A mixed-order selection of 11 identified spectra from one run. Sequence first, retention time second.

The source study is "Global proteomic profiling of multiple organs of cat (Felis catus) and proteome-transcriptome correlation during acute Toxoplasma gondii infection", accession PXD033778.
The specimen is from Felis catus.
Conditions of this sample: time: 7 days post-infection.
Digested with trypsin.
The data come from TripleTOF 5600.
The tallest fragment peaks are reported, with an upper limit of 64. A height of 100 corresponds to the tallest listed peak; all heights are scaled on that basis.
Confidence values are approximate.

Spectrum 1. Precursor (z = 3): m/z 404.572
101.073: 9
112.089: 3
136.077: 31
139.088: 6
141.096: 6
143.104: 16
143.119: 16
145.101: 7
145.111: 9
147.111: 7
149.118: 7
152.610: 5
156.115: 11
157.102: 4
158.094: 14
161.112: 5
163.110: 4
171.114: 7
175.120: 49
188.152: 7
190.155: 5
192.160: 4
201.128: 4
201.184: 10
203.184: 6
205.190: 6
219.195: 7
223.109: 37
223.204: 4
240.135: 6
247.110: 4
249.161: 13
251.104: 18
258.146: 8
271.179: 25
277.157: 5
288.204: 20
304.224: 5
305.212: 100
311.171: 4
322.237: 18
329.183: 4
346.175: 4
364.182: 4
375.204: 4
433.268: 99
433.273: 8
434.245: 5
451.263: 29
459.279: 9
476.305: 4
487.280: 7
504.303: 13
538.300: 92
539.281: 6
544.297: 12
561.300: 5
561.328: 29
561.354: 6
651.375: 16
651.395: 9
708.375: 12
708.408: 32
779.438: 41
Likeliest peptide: [+304.2054]-QAGLSYIR (confidence 99%)
Peak labels: imm. Q (101.073) | imm. Y (136.077) | int(GL-CO) (143.119) | y(1)-NH3 (158.094) | int(GL) (171.114) | y(1) (175.120) | int(SY-CO) (223.109) | int(GLS-H2O) (240.135) | int(SY) (251.104) | int(GLS) (258.146) | y(2)-NH3 (271.179) | y(2) (288.204) | intact tag (305.212) | int(AGLS) (329.183) | b(1) (433.273) | y(3)-NH3 (434.245) | y(3) (451.263) | a(2) (476.305) | b(2)-NH3 (487.280) | b(2) (504.303) | y(4) (538.300) | b(3)-NH3 (544.297) | b(3) (561.328) | y(5) (651.375) | y(6) (708.408) | y(7) (779.438)
RT (min): 24.4

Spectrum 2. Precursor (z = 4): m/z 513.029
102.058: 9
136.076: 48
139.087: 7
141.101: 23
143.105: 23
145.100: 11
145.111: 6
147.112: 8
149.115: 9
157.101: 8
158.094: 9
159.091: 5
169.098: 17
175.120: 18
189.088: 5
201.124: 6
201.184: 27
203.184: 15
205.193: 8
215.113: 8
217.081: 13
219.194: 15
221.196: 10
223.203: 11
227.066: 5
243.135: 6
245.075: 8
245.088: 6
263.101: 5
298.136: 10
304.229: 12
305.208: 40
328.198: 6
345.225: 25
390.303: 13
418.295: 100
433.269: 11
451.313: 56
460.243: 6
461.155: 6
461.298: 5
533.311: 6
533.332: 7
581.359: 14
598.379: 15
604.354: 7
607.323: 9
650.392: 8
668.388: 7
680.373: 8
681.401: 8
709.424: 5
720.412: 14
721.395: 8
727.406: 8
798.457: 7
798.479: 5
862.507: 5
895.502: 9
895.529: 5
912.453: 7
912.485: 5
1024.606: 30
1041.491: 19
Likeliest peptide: [+304.2054]-LYSEDELPAEFK[+304.2054] (confidence 99%)
Peak labels: imm. Y (136.076) | int(PAE) (298.136) | intact tag (305.208) | a(1) (390.303) | b(1) (418.295) | y(1) (451.313) | b(2) (581.359) | y(2) (598.379) | b(3) (668.388) | y(3)-H2O (709.424) | y(4) (798.457) | y(5) (895.529) | b(5) (912.453) | b(6) (1041.491)
RT (min): 37.7

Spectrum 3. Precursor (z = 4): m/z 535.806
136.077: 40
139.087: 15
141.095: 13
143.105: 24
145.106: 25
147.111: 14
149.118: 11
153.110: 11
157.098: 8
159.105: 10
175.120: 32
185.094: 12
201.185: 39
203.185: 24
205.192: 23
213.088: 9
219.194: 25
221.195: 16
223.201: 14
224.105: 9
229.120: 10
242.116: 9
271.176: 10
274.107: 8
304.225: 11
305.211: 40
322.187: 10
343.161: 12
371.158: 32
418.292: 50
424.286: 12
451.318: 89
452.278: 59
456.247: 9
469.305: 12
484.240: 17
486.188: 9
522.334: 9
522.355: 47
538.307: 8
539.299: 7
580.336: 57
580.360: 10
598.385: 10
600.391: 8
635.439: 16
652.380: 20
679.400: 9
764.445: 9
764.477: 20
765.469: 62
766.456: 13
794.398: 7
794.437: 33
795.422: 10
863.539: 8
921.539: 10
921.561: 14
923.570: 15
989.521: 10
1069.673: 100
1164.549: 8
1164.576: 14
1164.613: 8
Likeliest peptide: [+304.2054]-FQVDPSGEIVELAK[+304.2054] (confidence 99%)
Peak labels: intact tag (305.211) | int(QVD) (343.161) | a(1) (424.286) | y(1) (451.318) | b(1) (452.278) | int(PSGEI) (484.240) | y(2) (522.355) | b(2) (580.336) | y(3) (635.439) | b(3) (679.400) | y(4) (764.477) | b(4) (794.437) | y(5) (863.539) | b(8) (1164.576)
RT (min): 41.0

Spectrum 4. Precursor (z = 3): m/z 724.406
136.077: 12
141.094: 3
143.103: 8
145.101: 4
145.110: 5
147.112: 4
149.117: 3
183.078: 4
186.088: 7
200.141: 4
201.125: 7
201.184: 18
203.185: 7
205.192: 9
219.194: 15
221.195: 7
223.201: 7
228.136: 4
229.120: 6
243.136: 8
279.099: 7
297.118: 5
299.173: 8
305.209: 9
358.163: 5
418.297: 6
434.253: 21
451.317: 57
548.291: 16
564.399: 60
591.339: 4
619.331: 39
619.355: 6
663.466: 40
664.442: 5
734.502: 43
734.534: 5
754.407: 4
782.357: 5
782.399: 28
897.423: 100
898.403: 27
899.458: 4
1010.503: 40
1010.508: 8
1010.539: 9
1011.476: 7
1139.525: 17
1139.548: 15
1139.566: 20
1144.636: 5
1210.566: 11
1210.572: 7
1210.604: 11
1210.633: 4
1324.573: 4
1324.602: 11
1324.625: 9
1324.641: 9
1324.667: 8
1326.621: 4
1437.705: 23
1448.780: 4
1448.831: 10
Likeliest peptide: [+304.2054]-ENAYDLEANLAVLK[+304.2054] (confidence 99%)
Peak labels: imm. Y (136.077) | int(NA) (186.088) | intact tag (305.209) | b(1) (434.253) | y(1) (451.317) | b(2) (548.291) | y(2) (564.399) | a(3) (591.339) | b(3) (619.331) | y(3) (663.466) | y(4) (734.502) | b(4) (782.399) | b(5) (897.423) | b(6) (1010.508) | b(7) (1139.548) | b(8) (1210.572) | b(9) (1324.625) | b(10) (1437.705)
RT (min): 42.5

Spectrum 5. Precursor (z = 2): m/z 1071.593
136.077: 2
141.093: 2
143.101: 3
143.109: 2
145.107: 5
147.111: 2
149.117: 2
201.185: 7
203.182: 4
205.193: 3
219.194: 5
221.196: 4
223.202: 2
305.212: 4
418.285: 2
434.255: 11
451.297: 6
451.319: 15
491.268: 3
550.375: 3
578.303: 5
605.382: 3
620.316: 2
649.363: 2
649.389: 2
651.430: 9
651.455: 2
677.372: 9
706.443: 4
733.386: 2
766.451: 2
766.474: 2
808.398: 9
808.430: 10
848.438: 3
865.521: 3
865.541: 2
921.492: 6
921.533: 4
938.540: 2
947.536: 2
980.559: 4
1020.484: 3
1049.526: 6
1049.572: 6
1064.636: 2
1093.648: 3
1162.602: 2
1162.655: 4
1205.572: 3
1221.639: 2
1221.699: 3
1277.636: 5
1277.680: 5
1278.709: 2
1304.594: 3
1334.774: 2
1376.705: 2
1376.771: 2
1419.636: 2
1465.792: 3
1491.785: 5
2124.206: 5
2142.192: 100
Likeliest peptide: [+304.2054]-EGSVMLQIDVDTVK[+304.2054] (confidence 99%)
Peak labels: intact tag (305.212) | b(1) (434.255) | y(1) (451.319) | b(2) (491.268) | b(3) (578.303) | y(3) (651.430) | b(4) (677.372) | y(4) (766.451) | b(5) (808.430) | y(5) (865.521) | b(6) (921.492) | y(6) (980.559) | b(7) (1049.572) | y(7) (1093.648) | b(8) (1162.655) | y(8) (1221.699) | b(9) (1277.680) | y(9) (1334.774) | b(11) (1491.785) | precursor (2142.192)
RT (min): 38.5

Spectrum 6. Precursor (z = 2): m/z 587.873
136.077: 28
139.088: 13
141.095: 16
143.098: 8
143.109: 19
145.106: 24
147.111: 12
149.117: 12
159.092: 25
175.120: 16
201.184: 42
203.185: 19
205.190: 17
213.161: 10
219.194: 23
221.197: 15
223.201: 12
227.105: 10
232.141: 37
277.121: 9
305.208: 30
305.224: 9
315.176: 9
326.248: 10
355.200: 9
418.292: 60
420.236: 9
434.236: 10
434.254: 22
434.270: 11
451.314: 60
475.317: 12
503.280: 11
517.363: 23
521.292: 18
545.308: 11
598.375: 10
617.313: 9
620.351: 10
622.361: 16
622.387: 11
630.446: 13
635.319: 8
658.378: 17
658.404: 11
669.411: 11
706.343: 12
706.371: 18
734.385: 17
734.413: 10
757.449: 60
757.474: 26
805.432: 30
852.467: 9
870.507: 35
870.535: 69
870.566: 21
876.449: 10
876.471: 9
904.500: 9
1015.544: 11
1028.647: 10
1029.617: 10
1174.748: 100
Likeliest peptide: [+304.2054]-IVLLAEGR (confidence 95%)
Peak labels: y(1) (175.120) | y(2) (232.141) | b(1) (418.292) | b(2) (517.363) | y(5) (545.308) | b(3) (630.446) | y(6) (658.378) | y(7) (757.449) | precursor (1174.748)
RT (min): 37.8

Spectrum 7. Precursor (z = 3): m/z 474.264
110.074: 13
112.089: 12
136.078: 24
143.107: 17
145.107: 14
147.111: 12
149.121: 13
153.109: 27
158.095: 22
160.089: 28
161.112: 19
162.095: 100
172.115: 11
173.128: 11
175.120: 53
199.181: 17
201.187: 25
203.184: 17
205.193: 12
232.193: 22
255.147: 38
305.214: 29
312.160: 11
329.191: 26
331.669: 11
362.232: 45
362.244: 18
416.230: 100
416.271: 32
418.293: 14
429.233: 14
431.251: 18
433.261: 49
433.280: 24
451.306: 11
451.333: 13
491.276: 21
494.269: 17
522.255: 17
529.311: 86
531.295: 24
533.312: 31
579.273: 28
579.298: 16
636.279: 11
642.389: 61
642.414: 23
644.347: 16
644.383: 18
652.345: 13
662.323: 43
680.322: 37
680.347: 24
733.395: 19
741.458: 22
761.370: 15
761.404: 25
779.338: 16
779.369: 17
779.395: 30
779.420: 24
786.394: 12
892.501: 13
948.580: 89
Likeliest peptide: [+304.2054]-GC[+57.0215]GTVLLSGPR (confidence 99%)
Peak labels: y(1)-NH3 (158.095) | y(1) (175.120) | y(2)-NH3 (255.147) | y(3)-NH3 (312.160) | y(3) (329.191) | b(1) (362.232) | y(4) (416.230) | a(2) (494.269) | b(2) (522.255) | y(5) (529.311) | b(3) (579.273) | y(6) (642.389) | b(4)-H2O (662.323) | b(4) (680.322) | y(7) (741.458) | b(5)-H2O (761.404) | b(5) (779.395) | b(6) (892.501)
RT (min): 24.5

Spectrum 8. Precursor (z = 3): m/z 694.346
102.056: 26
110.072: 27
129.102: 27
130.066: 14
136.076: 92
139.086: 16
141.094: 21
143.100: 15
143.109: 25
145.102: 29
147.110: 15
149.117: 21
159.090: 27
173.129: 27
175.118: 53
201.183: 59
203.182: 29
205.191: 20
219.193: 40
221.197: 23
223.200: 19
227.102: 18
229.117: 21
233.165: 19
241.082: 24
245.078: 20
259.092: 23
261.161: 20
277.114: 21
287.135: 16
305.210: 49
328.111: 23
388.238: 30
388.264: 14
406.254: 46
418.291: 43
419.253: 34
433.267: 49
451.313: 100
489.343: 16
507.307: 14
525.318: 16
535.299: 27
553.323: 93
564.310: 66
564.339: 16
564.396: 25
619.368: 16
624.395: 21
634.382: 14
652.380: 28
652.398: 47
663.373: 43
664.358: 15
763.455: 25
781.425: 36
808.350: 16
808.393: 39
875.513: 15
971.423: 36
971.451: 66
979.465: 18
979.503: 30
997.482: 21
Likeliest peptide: [+304.2054]-TFVEESIYDEFLER (confidence 99%)
Peak labels: imm. E (102.056) | imm. Y (136.076) | y(1) (175.118) | y(2)-NH3 (287.135) | intact tag (305.210) | b(1) (406.254) | b(2) (553.323) | y(4) (564.310) | a(3) (624.395) | b(3)-H2O (634.382) | b(3) (652.398) | b(4) (781.425) | y(6) (808.393) | y(7) (971.451) | b(6)-H2O (979.503)
RT (min): 50.6

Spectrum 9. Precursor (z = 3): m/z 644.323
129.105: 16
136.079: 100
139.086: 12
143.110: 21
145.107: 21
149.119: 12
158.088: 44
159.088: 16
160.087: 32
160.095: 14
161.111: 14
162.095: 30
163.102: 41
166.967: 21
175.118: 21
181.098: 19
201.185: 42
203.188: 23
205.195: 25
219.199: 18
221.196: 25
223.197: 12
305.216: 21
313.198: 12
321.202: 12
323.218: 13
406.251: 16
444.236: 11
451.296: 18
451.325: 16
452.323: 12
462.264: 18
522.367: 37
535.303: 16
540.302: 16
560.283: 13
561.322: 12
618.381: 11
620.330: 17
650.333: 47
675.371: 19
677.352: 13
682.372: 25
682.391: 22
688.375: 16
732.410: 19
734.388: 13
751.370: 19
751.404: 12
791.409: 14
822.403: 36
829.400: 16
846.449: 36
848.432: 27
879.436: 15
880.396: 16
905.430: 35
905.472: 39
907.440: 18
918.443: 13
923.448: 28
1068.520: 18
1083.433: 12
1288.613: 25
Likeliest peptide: [+304.2054]-TEDTATYYC[+57.0215]AK[+304.2054] (confidence 98%)
Peak labels: imm. Y (136.079) | y(1) (451.325) | b(2) (535.303) | b(3) (650.333) | y(3) (682.391) | b(4) (751.370) | b(5) (822.403) | b(6) (923.448) | b(7)-H2O (1068.520)
RT (min): 21.8

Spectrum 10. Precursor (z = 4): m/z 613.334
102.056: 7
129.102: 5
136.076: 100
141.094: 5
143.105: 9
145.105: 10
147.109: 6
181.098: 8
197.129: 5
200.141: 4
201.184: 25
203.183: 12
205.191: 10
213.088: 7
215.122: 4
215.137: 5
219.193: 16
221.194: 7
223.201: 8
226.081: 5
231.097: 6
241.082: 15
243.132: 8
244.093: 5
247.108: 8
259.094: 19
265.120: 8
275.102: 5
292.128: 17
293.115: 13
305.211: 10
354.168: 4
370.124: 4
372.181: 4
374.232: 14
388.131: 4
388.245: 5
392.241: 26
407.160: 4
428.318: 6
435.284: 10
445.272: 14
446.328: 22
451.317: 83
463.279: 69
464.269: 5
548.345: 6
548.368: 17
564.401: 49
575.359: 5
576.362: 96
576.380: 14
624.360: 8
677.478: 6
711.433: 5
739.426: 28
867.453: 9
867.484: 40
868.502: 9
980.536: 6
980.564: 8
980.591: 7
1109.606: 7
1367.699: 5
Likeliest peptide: [+304.2054]-SAIYQLEEEYENLLK[+304.2054] (confidence 99%)
Peak labels: imm. E (102.056) | imm. Y (136.076) | int(LE-CO) (215.137) | int(EN-H2O) (226.081) | int(LE) (243.132) | int(EN) (244.093) | int(YQ) (292.128) | intact tag (305.211) | int(EEE-H2O) (370.124) | int(EEE) (388.131) | b(1) (392.241) | a(2) (435.284) | b(2)-H2O (445.272) | y(1) (451.317) | b(2) (463.279) | a(3) (548.368) | y(2) (564.401) | b(3) (576.362) | y(3) (677.478) | a(4) (711.433) | b(4) (739.426) | b(5) (867.484) | b(6) (980.564) | b(7) (1109.606) | b(9) (1367.699)
RT (min): 51.6

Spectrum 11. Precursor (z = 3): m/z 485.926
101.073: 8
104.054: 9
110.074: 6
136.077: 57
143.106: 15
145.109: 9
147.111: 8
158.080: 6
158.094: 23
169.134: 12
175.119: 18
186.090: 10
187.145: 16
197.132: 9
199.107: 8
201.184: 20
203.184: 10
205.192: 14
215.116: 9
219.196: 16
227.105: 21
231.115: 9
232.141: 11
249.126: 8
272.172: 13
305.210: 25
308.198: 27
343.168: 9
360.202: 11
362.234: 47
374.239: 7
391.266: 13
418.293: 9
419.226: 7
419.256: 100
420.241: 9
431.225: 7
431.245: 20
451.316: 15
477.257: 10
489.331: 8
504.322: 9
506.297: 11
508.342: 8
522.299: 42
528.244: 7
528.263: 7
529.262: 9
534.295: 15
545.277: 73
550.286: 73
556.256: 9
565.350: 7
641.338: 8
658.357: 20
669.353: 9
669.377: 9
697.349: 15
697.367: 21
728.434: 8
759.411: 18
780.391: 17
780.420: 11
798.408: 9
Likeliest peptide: [+304.2054]-GGMFTINAQGR (confidence 99%)
Peak labels: imm. M (104.054) | y(1)-NH3 (158.094) | y(1) (175.119) | y(2)-NH3 (215.116) | int(FT-H2O) (231.115) | y(2) (232.141) | int(FT) (249.126) | intact tag (305.210) | y(3)-NH3 (343.168) | y(3) (360.202) | b(1) (362.234) | a(2) (391.266) | b(2) (419.256) | a(3) (522.299) | y(5)-NH3 (528.244) | y(5) (545.277) | b(3) (550.286) | y(6)-NH3 (641.338) | y(6) (658.357) | b(4) (697.367) | y(7) (759.411) | b(5)-H2O (780.391) | b(5) (798.408)
RT (min): 28.3